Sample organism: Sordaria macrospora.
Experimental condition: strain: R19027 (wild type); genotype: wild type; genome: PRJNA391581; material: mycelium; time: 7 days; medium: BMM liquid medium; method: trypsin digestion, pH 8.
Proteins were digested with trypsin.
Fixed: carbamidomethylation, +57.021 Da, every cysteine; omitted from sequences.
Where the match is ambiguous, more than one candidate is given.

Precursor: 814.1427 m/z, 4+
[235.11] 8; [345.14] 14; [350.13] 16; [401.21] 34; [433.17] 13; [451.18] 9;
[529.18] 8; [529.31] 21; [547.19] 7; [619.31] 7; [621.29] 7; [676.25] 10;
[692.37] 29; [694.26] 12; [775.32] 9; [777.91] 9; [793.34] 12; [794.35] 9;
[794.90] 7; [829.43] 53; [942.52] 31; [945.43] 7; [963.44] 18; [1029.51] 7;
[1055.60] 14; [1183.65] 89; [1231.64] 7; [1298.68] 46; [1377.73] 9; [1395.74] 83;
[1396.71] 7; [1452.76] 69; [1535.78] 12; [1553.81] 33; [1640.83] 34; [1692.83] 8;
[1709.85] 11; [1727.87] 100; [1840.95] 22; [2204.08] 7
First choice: SEQSDFVGLSFDTISSTGPN[Deamidated]GAIIHYKPER
Confidence: probable, 90%
Modified residues: deamidation on N20; Theoretical neutral mass: 3252.5575 Da; Mass error: -4.9 ppm; Matched intensity: 90%; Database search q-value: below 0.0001; Protein: Probable Xaa-Pro aminopeptidase P (SMACR_08089, A0A8S8ZKU6); Protein's organism: Sordaria macrospora; Stretches of unproven order: S1-Q3, S4-F6, G8-L9, F11-T13, G21-A22, P28-R30
Annotated peaks: 235.11 -> internal-SF, 345.14 -> b3, 350.13 -> internal-SDF, 401.21 -> y3, 451.18 -> internal-SFDT, 529.18 -> b5-H2O, 529.31 -> y4, 676.25 -> b6-H2O, 692.37 -> y5, 694.26 -> b6, 775.32 -> b7-H2O, 793.34 -> b7, 829.43 -> y6, 942.52 -> y7, 945.43 -> b9-H2O, 963.44 -> b9, 1055.60 -> y8, 1183.65 -> y10, 1298.68 -> y11, 1377.73 -> y12-H2O, 1395.74 -> y12, 1452.76 -> y13, 1535.78 -> y14-H2O, 1553.81 -> y14, 1640.83 -> y15, 1709.85 -> y16-H2O, 1727.87 -> y16, 1840.95 -> y17, 2204.08 -> y20